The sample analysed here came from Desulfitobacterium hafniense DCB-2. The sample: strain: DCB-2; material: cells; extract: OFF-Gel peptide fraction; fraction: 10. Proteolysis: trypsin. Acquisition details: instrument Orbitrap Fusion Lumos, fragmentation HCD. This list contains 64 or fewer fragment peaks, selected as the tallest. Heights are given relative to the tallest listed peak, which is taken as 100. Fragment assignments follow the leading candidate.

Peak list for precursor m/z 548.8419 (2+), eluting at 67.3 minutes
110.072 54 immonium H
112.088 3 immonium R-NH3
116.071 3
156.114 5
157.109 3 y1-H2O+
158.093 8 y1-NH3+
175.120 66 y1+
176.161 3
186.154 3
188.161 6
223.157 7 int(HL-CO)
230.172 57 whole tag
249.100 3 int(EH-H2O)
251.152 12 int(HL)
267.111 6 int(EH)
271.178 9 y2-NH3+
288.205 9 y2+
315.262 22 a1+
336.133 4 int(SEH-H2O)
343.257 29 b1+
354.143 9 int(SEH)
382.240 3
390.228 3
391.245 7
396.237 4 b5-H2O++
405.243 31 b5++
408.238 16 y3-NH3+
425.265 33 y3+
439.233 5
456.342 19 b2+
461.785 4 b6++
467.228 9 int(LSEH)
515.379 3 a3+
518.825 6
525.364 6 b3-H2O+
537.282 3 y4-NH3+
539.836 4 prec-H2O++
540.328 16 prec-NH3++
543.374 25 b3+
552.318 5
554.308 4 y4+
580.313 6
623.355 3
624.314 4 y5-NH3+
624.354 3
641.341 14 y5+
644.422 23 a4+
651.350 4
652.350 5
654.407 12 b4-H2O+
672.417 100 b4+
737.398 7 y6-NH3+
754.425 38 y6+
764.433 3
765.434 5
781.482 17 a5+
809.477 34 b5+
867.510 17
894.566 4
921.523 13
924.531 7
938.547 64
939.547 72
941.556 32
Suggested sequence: [+229.1629]-ILSEHLR
Confidence in the match: very strong, 99%
Error: +8.1 ppm
Intensity explained: 72%
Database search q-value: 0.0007
Protein: DNA-directed RNA polymerase subunit alpha (rpoA, B8G1Z4)
Residues: 216-222
Protein's organism: Desulfitobacterium hafniense
Order not fixed by the main ion series: none